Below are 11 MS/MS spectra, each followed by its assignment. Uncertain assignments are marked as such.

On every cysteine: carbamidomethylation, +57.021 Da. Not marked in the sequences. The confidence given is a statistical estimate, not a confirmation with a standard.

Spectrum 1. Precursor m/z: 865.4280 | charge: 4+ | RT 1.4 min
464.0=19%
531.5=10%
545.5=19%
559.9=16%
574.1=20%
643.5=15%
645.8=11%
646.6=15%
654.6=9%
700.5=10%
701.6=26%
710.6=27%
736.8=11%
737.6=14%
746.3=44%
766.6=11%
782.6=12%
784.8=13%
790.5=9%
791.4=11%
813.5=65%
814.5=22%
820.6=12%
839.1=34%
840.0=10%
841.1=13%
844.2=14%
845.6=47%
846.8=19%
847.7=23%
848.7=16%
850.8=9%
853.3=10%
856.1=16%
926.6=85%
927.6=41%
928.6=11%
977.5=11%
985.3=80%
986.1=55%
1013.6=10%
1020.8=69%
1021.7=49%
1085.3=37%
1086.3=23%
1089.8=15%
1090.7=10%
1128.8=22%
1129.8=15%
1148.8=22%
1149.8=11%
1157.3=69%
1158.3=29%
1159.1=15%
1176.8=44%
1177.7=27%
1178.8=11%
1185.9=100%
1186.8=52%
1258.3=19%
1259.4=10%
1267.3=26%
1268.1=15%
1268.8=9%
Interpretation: AANKFPAIIYGGSEAPIAIELDHDQVM(+15.99)NMQAK (0.50); else AANKFPAIIYGGSEAPIAIELDHDQVMNM(+15.99)QAK (0.40)
The fragments leave the site open.
Measured neutral mass: 3457.683 Da
Matched peaks (best match):
1185.9  y22^2
926.6  b9
985.3  y17^2
1020.8  y18^2
1157.3  y21^2
813.5  b8
746.3  b15^2
927.6  b9 13C
1085.3  y19^2
710.6  b14^2
1267.3  y23^2
814.5  b8 13C
1128.8  y20^2
574.1  b11^2
545.5  b10^2
464.0  b9^2
1089.8  b10
645.8  b13^2
700.5  b7
1090.7  b10 13C
850.8  b17^2

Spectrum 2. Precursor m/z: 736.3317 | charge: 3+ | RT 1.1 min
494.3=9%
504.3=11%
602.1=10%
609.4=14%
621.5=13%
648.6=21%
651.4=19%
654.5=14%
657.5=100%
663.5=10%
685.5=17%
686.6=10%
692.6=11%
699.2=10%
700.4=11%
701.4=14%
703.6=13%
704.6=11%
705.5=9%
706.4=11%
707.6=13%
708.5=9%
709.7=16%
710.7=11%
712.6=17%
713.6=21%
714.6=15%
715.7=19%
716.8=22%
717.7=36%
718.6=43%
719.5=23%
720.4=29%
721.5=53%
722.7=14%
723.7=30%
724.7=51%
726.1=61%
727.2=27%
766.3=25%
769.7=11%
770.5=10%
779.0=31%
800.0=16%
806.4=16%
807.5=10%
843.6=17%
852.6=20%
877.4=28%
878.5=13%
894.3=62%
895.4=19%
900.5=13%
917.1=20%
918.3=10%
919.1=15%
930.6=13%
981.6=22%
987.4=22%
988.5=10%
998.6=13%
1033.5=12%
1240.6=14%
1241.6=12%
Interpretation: INEFFDQPTQSYQDAFEK (0.90)
Precursor error: -5.5 ppm
Measured neutral mass: 2205.973 Da
Matched peaks:
657.5  y11^2
894.3  b7
721.5  y12^2
779.0  y13^2
766.3  b6
987.4  y8
852.6  y14^2
651.4  b5
895.4  b7 13C
800.0  b13^2
654.5  b11^2
609.4  y5
900.5  y7
504.3  b4
988.5  y8 13C
494.3  y4

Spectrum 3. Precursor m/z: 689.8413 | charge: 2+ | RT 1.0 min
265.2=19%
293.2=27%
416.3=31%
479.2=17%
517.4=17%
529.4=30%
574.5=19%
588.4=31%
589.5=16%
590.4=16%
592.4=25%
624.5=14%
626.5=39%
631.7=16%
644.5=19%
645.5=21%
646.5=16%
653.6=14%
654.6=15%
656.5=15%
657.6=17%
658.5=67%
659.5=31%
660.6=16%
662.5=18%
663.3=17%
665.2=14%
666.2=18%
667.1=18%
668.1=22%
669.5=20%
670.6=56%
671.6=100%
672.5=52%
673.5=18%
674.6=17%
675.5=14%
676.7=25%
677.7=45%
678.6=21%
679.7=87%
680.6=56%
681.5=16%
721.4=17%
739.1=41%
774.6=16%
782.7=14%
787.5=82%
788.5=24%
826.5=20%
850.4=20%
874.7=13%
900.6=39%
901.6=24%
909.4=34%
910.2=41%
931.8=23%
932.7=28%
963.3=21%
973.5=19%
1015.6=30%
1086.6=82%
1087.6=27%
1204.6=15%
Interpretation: YEADLEELQIR (0.99)
Precursor error: -6.9 ppm
Measured neutral mass: 1377.668 Da
Matched peaks:
1086.6  y9
787.5  y6
658.5  y5
900.6  y7
416.3  y3
659.5  y5 13C
529.4  y4
1015.6  y8
293.2  b2
1087.6  y9 13C
592.4  b5
901.6  y7 13C
788.5  y6 13C
850.4  b7
265.2  a2
479.2  b4
721.4  b6
1204.6  b10

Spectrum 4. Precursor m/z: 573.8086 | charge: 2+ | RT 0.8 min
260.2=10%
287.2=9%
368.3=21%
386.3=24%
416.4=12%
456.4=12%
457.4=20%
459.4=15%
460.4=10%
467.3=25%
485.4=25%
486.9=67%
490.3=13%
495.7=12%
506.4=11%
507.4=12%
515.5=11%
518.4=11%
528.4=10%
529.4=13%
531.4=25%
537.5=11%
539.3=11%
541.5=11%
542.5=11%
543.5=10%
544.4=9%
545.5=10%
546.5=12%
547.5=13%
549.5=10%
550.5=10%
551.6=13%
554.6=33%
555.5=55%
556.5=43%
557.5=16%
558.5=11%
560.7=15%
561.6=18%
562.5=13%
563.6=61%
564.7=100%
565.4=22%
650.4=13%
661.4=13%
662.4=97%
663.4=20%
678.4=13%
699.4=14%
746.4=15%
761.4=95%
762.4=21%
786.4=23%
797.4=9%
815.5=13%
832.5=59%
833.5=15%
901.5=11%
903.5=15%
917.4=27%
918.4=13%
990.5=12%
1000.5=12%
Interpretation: VGSAAVMDAVVK (0.99)
Precursor error: -7.7 ppm
Measured neutral mass: 1145.603 Da
Matched peaks:
564.7  prec-H2O^2
662.4  y6
761.4  y7
832.5  y8
531.4  y5
467.3  b6-H2O
485.4  b6
386.3  b5
368.3  b5-H2O
762.4  y7 13C
663.4  y6 13C
903.5  y9
833.5  y8 13C
815.5  y8-NH3
1000.5  b11
416.4  y4
990.5  y10
901.5  b10
287.2  a4

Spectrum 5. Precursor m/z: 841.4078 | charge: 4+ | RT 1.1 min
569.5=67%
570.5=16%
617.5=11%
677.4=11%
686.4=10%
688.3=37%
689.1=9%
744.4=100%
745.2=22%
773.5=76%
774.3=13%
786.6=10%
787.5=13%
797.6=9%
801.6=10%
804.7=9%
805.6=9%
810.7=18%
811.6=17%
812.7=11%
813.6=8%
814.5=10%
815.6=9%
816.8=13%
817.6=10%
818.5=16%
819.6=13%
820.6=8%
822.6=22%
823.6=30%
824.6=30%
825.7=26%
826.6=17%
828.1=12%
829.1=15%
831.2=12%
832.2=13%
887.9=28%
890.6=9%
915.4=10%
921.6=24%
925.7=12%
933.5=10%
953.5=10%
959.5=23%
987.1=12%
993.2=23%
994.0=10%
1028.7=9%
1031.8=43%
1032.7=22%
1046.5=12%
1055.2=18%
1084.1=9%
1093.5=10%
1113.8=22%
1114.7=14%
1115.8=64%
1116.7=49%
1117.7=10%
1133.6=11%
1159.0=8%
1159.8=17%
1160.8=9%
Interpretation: VTGETNTDDLSPAPDAWSRPDIPLHAQAM(+15.99)LK (0.90)
Precursor error: -6.8 ppm
Measured neutral mass: 3361.602 Da
Matched peaks:
744.4  y20^3
773.5  y21^3
569.5  y10^2
1115.8  y20^2
1031.8  y18^2
688.3  y18^3
1113.8  b21^2
925.7  y16^2
1046.5  b10
677.4  y6
1133.6  b11
814.5  y7
933.5  b9

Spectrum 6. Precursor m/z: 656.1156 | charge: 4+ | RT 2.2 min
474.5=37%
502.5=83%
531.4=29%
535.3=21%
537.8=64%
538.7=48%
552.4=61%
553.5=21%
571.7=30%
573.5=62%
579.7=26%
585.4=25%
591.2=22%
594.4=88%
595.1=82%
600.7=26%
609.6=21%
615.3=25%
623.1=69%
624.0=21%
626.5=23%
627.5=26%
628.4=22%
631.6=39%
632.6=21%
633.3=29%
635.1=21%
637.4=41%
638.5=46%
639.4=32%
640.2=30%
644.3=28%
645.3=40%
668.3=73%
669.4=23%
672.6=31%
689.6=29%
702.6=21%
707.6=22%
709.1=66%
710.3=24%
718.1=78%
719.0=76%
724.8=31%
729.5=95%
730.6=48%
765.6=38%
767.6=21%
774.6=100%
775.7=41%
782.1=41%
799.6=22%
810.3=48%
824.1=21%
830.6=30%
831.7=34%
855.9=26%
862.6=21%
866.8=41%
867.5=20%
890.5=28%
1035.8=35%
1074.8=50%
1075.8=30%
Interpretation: LGANPVPLQLAIGAEEAFTGVVDLVK (0.90)
Precursor error: -5.5 ppm
Measured neutral mass: 2620.433 Da
Matched peaks:
774.6  y15^2
729.5  y7
718.1  y14^2
623.1  b13^2
573.5  y5
552.4  b6
1074.8  b11 or b22^2
810.3  y16^2
730.6  y7 13C
866.8  y17^2
474.5  y4
1035.8  y20^2
672.6  y6
830.6  y8
689.6  y13^2
890.5  b9
862.6  a9
535.3  b6-NH3
553.5  b6 13C

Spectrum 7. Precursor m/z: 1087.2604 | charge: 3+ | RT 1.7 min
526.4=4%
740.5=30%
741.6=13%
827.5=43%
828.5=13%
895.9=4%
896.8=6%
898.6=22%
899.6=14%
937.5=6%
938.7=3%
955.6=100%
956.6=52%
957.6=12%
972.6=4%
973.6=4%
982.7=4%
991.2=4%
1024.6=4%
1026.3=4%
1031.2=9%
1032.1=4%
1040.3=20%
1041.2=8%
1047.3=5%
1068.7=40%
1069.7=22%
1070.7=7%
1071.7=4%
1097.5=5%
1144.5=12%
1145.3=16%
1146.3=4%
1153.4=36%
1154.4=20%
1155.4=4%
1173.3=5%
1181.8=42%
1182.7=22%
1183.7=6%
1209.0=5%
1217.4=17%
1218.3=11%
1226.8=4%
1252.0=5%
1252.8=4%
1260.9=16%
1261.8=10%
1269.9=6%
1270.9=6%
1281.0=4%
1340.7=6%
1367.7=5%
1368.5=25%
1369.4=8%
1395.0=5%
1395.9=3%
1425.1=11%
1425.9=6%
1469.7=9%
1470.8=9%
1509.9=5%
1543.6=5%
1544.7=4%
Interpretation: LVAQNPVSYNFHVPLADGGVLLGASPELLLR (0.99)
Precursor error: -5.2 ppm
Measured neutral mass: 3258.759 Da
Matched peaks:
955.6  y9
956.6  y9 13C
827.5  y7
1181.8  y11
1068.7  y10
1153.4  b22^2
740.5  y6
898.6  y8
1069.7  y10 13C
1182.7  y11 13C
1040.3  b20^2
1217.4  b24^2 or y23-H2O^2
1260.9  b25^2 or y24-H2O^2
899.6  y8 13C
828.5  y7 13C
741.6  y6 13C
1425.1  y27^2
1031.2  b20-H2O^2
1470.8  b13 13C
1469.7  b13
1269.9  y24^2
1509.9  y15
1543.6  b30^2
1395.0  y14
526.4  b5
1281.0  y12
972.6  b9
1395.9  y14 13C

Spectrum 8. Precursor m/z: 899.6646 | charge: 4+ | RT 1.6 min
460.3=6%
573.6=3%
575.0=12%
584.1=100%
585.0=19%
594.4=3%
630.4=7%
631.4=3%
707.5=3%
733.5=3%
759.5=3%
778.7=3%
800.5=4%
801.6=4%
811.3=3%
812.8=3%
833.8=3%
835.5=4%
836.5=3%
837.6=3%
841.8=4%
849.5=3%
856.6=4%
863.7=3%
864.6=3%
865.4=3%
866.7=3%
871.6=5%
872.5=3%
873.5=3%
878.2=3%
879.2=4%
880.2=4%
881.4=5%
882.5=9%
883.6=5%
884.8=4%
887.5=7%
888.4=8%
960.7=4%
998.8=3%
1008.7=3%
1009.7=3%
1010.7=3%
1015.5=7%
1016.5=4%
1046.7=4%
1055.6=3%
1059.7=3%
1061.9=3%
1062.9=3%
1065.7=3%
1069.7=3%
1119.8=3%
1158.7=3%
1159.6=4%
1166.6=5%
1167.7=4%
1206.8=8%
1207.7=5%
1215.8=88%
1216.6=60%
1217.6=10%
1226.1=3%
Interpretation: AAGDDEAM(+15.99)FYDEDYVTALEHGLPPTAGLGIGIDR (0.90)
Precursor error: -4.7 ppm
Measured neutral mass: 3594.629 Da
Matched peaks:
584.1  y12^2
1215.8  b22^2
575.0  y12-H2O^2
460.3  y4
1166.6  y12
871.6  y9
1167.7  y12 13C
800.5  y8
872.5  y9 13C
1069.7  y11

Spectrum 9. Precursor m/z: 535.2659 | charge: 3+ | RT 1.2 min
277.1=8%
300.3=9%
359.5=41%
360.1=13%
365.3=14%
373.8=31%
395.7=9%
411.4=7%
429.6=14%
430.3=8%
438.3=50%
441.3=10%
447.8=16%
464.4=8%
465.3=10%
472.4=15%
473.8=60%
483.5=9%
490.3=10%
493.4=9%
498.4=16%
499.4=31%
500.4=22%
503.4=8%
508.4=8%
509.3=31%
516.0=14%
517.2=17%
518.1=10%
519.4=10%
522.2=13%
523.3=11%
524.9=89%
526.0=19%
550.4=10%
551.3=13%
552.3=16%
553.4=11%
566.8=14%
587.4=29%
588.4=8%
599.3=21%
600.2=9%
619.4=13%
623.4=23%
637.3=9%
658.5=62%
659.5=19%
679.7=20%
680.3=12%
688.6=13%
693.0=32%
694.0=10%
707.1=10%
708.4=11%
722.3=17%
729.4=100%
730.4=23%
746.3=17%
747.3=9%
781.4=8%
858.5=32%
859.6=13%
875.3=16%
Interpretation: HM(+15.99)QWFEAADLIVK (0.99)
Precursor error: -6.6 ppm
Measured neutral mass: 1602.776 Da
Matched peaks:
729.4  y7 or b12^2
658.5  y6
473.8  b7^2
438.3  b6^2
858.5  y8
509.3  b8^2
373.8  b5^2
587.4  y5
623.4  b10^2
599.3  b4
659.5  y6 13C
746.3  b5
875.3  b6
472.4  y4
365.3  y7^2
566.8  b9^2
859.6  y8 13C
747.3  b5 13C
600.2  b4 13C
300.3  b4^2
588.4  y5 13C
503.4  y9^2

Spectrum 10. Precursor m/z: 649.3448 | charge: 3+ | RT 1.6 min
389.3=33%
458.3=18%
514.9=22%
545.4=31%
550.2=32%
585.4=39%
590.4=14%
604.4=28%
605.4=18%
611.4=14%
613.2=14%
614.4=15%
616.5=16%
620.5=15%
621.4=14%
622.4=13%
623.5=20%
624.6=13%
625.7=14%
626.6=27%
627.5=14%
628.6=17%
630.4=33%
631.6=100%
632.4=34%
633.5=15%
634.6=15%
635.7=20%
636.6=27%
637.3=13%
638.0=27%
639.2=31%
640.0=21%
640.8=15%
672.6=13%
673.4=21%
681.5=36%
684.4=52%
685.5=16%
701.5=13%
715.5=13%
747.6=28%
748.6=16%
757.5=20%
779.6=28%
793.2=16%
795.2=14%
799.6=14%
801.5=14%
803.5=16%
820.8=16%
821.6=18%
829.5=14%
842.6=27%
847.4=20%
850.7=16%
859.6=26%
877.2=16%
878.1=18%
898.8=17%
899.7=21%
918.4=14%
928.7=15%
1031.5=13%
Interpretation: DLQDIVYALNQQGVTLR (0.99)
Precursor error: -7.4 ppm
Measured neutral mass: 1945.013 Da
Matched peaks:
631.6  y11^2
684.4  b6
585.4  b5
681.5  y12^2
389.3  y3
550.2  y10^2
545.4  y5
779.6  b14^2
859.6  y15^2
514.9  y9^2
673.4  y6
847.4  b7
458.3  y8^2
685.5  b6 13C
918.4  b8
801.5  y7
829.5  b7-H2O
637.3  b11^2
1031.5  b9
701.5  b12^2

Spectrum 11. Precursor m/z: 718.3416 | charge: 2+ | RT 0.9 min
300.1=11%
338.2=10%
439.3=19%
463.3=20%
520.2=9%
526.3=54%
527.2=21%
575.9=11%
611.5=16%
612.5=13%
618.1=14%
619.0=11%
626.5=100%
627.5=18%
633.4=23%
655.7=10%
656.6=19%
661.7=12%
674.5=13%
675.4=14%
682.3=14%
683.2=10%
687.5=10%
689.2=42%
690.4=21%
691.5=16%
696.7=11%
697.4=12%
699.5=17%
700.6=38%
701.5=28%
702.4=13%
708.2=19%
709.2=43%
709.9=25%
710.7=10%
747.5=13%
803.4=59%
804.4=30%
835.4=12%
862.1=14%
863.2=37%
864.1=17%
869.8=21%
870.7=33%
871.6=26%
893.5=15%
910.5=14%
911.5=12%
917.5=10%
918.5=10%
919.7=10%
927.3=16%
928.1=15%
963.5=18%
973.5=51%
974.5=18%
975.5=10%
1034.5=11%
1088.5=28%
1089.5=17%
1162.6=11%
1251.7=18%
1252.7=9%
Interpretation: LAYDGLNYSTYR (0.99)
Precursor error: -6.5 ppm
Measured neutral mass: 1434.669 Da
Matched peaks:
626.5  y10^2
803.4  y6
526.3  y4
973.5  y8
709.2  prec-H2O^2
689.2  y5
804.4  y6 13C
1088.5  y9
633.4  b6
690.4  y5 13C
527.2  y4 13C
463.3  b4
439.3  y3
1251.7  y10
974.5  y8 13C
1089.5  y9 13C
893.5  b8-NH3
910.5  b8
338.2  y2
1252.7  y10 13C
520.2  b5

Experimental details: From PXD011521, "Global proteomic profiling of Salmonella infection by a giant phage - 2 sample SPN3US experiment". Protease for the digest: trypsin. Mass spectrometer used: LTQ Orbitrap Velos. Low-resolution MS/MS; allow 0.5 m/z on fragment masses.